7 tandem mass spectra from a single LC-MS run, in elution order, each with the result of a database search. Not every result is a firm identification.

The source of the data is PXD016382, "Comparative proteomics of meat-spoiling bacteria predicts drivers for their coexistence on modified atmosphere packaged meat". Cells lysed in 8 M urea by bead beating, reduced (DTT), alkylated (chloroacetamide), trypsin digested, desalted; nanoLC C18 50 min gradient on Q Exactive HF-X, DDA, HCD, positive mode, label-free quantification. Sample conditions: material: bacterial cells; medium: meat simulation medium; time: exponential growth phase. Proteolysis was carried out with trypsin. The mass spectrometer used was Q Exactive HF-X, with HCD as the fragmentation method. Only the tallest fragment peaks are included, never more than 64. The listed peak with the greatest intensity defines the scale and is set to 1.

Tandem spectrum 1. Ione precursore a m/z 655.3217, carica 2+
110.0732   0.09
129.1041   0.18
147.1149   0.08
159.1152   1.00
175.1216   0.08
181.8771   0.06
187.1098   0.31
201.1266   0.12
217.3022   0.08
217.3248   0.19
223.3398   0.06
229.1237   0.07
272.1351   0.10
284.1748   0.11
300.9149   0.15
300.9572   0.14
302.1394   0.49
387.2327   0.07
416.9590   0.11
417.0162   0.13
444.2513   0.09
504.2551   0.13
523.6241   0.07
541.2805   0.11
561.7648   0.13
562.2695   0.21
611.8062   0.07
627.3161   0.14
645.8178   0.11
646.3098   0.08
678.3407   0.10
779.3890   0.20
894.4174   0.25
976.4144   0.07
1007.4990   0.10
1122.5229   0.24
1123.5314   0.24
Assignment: SVDIDTHQEHK at M+1
Match confidence: near certain
Not ruled out: -
Chemical formula: C54H85N17O21 | Intensity explained: 70% | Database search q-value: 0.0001
Annotated peaks:
m/z 110.0732: imm. H
m/z 129.1041: y1-H2O
m/z 147.1149: y1
m/z 159.1152: a2
m/z 187.1098: b2
m/z 284.1748: y2
m/z 302.1394: b3
m/z 504.2551: y8 2+
m/z 541.2805: y4
m/z 561.7648: y9 2+
m/z 562.2695: y9 2+ M+1
m/z 645.8178: p-H2O 2+
m/z 646.3098: p-NH3 2+
m/z 678.3407: y5
m/z 779.3890: y6
m/z 894.4174: y7
m/z 1007.4990: y8
m/z 1122.5229: y9
m/z 1123.5314: y9 M+1

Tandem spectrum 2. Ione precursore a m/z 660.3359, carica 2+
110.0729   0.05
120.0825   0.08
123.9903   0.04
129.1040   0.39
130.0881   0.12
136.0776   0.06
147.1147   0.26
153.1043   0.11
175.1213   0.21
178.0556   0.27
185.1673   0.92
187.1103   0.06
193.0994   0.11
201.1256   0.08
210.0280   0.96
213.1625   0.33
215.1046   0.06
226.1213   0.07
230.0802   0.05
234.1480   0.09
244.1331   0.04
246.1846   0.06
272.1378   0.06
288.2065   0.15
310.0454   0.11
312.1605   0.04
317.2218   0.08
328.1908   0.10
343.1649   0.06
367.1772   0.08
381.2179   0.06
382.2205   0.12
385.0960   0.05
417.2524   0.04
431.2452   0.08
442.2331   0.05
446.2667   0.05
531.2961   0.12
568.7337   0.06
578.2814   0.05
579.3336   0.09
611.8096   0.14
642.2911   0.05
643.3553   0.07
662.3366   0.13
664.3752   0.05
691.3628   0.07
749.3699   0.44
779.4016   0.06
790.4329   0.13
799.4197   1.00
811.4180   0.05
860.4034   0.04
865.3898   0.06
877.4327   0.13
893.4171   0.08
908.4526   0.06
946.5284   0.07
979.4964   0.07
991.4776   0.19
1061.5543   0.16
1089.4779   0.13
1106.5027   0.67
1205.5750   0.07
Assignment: IVDNQSMNELR at M+1
Match confidence: near certain
Not ruled out: -
Chemical formula: C53H91N17O20S | Intensity explained: 38% | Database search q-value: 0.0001
Annotated peaks:
m/z 175.1213: y1
m/z 185.1673: a2
m/z 213.1625: b2
m/z 288.2065: y2
m/z 328.1908: b3
m/z 417.2524: y3
m/z 442.2331: b4
m/z 531.2961: y4
m/z 662.3366: y5
m/z 749.3699: y6
m/z 860.4034: y7-NH3
m/z 877.4327: y7
m/z 991.4776: y8
m/z 1089.4779: y9-NH3
m/z 1106.5027: y9
m/z 1205.5750: y10

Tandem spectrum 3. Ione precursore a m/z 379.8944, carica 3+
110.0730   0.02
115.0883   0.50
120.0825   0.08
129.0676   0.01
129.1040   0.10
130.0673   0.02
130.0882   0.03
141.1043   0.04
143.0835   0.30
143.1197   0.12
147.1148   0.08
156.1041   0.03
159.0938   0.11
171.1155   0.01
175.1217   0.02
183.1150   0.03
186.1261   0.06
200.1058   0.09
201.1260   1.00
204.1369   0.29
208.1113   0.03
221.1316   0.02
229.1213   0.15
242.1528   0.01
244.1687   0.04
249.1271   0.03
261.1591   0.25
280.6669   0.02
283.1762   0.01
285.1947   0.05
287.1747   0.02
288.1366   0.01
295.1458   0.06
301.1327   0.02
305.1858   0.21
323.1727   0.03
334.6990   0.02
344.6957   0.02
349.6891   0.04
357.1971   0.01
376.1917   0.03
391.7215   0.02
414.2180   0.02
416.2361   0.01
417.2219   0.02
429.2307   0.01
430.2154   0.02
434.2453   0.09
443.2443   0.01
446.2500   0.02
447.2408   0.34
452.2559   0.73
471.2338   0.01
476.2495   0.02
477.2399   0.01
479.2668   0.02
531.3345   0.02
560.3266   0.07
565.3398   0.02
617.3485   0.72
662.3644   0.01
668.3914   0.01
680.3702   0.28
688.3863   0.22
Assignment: LVHEIVMAPK at M+1
Match confidence: toss-up
Not ruled out: -
Annotated peaks:
m/z 110.0730: imm. H
m/z 129.1040: y1-H2O
m/z 130.0882: y1-NH3
m/z 147.1148: y1
m/z 244.1687: y2
m/z 446.2500: y4
m/z 479.2668: b4

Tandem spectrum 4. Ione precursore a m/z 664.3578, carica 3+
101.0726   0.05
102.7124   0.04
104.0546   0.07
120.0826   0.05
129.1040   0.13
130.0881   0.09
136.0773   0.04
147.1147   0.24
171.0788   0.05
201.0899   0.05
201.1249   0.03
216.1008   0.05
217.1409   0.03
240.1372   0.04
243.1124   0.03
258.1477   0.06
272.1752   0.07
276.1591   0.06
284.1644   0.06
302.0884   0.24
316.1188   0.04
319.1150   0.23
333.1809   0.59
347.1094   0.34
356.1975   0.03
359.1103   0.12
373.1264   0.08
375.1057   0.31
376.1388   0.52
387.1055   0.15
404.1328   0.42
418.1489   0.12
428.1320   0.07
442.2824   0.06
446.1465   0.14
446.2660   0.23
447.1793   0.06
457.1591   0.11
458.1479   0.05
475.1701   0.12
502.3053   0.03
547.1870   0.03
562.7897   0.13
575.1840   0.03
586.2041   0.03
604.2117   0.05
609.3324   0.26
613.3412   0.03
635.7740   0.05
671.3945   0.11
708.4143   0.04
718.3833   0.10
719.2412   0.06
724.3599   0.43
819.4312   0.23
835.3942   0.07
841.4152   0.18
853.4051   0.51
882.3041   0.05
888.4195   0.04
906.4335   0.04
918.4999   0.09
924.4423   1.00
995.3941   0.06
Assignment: EKNQLIMSQVTSENQIK at M+1
Match confidence: very likely
Not ruled out: -
Chemical formula: C83H144N24O30S | Intensity explained: 13% | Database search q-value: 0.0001
Annotated peaks:
m/z 101.0726: imm. Q
m/z 104.0546: imm. M
m/z 129.1040: y1-H2O
m/z 130.0881: y1-NH3
m/z 147.1147: y1
m/z 240.1372: b2-H2O
m/z 258.1477: b2
m/z 502.3053: y4
m/z 613.3412: b5
m/z 708.4143: b6-H2O
m/z 718.3833: y6
m/z 819.4312: y7
m/z 918.4999: y8

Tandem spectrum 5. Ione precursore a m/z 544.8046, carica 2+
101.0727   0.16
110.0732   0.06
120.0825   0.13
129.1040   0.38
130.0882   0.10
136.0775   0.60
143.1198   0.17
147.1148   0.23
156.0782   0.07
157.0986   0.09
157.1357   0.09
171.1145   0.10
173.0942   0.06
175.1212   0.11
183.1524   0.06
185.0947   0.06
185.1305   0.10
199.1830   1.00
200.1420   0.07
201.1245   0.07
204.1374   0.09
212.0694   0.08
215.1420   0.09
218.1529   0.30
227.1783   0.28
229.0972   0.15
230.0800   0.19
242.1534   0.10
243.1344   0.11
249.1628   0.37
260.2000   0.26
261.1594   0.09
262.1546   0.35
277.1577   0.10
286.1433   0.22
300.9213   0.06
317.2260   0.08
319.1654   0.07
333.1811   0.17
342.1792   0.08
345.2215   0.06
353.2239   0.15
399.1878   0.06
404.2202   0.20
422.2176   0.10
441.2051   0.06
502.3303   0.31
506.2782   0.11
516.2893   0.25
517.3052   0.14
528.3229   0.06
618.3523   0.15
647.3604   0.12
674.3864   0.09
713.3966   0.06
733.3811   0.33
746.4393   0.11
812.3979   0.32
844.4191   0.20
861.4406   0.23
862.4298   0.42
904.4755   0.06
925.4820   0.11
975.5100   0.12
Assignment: LLQ[Deamidated]DTLADAK
Match confidence: near certain
Not ruled out: -
Chemical formula: C47H81N11O18 | Precursor error: +17.0 ppm | Intensity explained: 39% | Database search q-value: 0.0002
Annotated peaks:
m/z 129.1040: y1-H2O
m/z 130.0882: y1-NH3
m/z 147.1148: y1
m/z 199.1830: a2
m/z 200.1420: y2-H2O
m/z 201.1245: y2-NH3
m/z 218.1529: y2
m/z 227.1783: b2
m/z 333.1811: y3
m/z 404.2202: y4
m/z 517.3052: y5
m/z 618.3523: y6
m/z 733.3811: y7
m/z 844.4191: y8-H2O
m/z 862.4298: y8
m/z 975.5100: y9

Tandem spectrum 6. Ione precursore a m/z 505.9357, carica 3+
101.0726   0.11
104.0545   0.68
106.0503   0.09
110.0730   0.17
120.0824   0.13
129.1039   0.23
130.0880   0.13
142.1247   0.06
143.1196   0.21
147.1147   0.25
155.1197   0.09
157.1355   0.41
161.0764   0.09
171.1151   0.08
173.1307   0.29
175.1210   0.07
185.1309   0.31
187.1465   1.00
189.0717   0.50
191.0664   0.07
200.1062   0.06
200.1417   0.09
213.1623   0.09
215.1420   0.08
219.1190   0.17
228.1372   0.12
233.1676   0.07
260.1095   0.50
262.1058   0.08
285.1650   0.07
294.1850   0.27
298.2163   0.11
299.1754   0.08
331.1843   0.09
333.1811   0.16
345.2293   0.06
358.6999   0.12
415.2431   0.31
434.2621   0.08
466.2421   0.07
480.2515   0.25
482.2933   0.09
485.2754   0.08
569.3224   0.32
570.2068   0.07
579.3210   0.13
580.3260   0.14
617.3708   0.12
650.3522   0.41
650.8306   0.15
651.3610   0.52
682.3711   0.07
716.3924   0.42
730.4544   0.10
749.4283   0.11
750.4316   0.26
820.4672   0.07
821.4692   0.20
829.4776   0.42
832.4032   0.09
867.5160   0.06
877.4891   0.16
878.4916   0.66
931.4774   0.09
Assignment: TIDDMAHLGQATIK at M+2
Match confidence: toss-up
Not ruled out: TIDDMAHIGQATIK at M+2 [long shot]
These differ only by I and L, which have the same mass.
Annotated peaks (first sequence):
m/z 101.0726: imm. Q
m/z 104.0545: imm. M
m/z 110.0730: imm. H
m/z 129.1039: y1-H2O
m/z 130.0880: y1-NH3
m/z 147.1147: y1
m/z 187.1465: a2
m/z 215.1420: b2
m/z 299.1754: LGQ internal
m/z 434.2621: y8 2+
m/z 617.3708: y6
m/z 730.4544: y7
m/z 867.5160: y8

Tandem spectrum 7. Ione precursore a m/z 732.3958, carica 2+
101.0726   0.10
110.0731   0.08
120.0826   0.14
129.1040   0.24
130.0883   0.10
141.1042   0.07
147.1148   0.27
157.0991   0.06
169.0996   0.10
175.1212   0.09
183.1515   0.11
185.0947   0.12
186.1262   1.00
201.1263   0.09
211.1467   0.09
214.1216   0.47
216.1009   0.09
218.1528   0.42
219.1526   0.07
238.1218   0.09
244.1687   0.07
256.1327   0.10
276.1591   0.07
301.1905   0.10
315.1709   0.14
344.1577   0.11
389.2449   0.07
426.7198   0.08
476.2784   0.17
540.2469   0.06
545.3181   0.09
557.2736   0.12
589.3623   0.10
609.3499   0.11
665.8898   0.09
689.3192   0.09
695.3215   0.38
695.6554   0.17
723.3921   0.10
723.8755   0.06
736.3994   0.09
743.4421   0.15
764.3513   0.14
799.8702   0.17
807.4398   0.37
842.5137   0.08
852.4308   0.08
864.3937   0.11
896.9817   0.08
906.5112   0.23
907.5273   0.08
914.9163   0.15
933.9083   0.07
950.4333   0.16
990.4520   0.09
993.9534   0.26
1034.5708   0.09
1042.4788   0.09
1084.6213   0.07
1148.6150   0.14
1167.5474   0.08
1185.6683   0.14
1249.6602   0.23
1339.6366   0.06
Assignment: NVTNQVAM[Oxidation]LSLEK at M+1
Match confidence: near certain
Not ruled out: -
Chemical formula: C61H107N17O22S | Intensity explained: 51% | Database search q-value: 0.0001 | Taxon: Leuconostoc gasicomitatum
Annotated peaks:
m/z 101.0726: imm. Q
m/z 129.1040: y1-H2O
m/z 130.0883: y1-NH3
m/z 147.1148: y1
m/z 186.1262: a2
m/z 201.1263: VT internal
m/z 214.1216: b2
m/z 216.1009: TN internal
m/z 276.1591: y2
m/z 315.1709: b3
m/z 389.2449: y3
m/z 476.2784: y4
m/z 540.2469: b5-NH3
m/z 557.2736: b5
m/z 589.3623: y5
m/z 736.3994: y6
m/z 743.4421: y7-CH4SO
m/z 807.4398: y7
m/z 842.5137: y8-CH4SO
m/z 906.5112: y8
m/z 1034.5708: y9
m/z 1084.6213: y10-CH4SO
m/z 1148.6150: y10
m/z 1185.6683: y11-CH4SO
m/z 1249.6602: y11